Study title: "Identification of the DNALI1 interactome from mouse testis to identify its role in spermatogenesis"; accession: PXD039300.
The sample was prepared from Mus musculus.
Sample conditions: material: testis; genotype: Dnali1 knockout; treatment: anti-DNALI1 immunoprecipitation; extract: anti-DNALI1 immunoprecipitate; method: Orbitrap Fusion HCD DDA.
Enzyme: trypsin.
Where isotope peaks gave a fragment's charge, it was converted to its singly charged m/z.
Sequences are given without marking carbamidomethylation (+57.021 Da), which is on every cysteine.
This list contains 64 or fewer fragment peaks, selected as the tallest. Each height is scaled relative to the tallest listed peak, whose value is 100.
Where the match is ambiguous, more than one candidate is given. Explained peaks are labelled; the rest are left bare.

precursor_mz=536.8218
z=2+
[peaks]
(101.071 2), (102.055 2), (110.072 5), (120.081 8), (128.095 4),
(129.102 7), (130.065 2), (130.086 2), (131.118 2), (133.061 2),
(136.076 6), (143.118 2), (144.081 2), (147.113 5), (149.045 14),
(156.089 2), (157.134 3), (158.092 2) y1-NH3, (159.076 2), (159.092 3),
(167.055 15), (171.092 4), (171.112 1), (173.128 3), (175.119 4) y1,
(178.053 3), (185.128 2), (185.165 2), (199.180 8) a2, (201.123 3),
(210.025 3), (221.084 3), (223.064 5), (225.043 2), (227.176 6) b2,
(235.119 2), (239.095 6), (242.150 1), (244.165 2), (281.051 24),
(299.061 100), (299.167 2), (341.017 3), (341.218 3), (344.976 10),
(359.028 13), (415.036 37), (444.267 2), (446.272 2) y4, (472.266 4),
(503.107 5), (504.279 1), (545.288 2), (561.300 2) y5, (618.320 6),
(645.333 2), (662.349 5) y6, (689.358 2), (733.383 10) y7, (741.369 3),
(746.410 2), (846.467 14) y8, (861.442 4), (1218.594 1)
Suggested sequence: ILIATDLASR [very likely, 90%]
Elemental formula: C47H85N13O15
Monoisotopic mass: 1071.6288 Da
Precursor error: +0.2 ppm
Share of listed intensity explained: 13%
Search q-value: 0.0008
Protein: RNA helicase (Ddx43, D3Z6P9)
Position in protein: 538-547
Precursor neutral mass: 1071.629 Da
Order not shown by the fragments: L7-S9